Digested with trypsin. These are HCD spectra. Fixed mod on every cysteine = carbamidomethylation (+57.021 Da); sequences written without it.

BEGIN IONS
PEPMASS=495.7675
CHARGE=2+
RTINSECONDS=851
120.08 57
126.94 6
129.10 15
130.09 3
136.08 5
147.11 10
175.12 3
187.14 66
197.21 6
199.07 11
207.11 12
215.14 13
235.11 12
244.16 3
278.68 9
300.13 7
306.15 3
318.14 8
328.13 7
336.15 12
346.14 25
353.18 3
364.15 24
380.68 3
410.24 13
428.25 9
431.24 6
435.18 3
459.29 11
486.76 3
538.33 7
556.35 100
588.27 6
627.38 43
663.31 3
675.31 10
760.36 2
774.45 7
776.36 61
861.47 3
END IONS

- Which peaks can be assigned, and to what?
  556.35 = y(5), 120.08 = imm(F), 627.38 = y(6), 346.14 = b(3)-H2O, 364.15 = b(3), 129.10 = y(1)-H2O, 410.24 = PPSK internal, 207.11 = SF-CO internal, 336.15 = a(3), 235.11 = SF internal, 459.29 = y(4), 199.07 = b(2)-H2O, 147.11 = y(1), 278.68 = y(5)^2, 538.33 = y(5)-H2O, 774.45 = y(7), 431.24 = y(8)^2, 306.15 = SFA internal, 486.76 = p-H2O^2, 130.09 = y(1)-NH3, 435.18 = b(4), 861.47 = y(8), 353.18 = APPS internal

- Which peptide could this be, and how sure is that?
  (ac)-SSFAPPSKK 99%

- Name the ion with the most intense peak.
  Identity of m/z 556.35: y(5) - the last 5 residues (PPSKK), charge 1+.